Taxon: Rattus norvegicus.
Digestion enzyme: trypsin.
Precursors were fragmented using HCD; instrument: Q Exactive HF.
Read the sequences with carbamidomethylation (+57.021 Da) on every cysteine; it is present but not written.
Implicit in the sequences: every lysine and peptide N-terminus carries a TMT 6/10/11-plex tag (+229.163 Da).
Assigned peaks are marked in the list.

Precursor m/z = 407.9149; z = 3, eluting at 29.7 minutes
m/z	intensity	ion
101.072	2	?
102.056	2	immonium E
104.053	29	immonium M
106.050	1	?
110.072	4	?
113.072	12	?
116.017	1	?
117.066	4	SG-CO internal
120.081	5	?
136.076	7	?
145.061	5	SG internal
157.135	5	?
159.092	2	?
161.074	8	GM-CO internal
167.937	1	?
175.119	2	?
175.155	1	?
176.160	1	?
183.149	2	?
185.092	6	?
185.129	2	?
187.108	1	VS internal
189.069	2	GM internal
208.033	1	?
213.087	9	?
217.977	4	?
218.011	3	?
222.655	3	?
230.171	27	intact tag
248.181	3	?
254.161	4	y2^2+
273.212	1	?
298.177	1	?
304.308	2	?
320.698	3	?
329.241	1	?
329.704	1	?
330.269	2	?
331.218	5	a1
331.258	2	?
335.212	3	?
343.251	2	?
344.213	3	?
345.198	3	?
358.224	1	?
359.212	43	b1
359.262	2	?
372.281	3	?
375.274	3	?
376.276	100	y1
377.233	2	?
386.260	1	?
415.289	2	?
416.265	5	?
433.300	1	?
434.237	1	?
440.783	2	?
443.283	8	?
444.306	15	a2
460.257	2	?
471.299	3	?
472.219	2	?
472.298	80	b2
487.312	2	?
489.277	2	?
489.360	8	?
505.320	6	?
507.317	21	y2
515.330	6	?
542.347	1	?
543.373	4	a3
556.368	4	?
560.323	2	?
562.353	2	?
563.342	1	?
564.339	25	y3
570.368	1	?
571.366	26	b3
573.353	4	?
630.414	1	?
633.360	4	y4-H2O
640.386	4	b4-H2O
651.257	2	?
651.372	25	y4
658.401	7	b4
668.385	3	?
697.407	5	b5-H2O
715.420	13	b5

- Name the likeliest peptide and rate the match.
  EIVSGMK
Conf.: firm, 99%
Other candidates: none

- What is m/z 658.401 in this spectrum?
  m/z 658.401, ion b4, the first 4 residues (EIVS), charge 1+.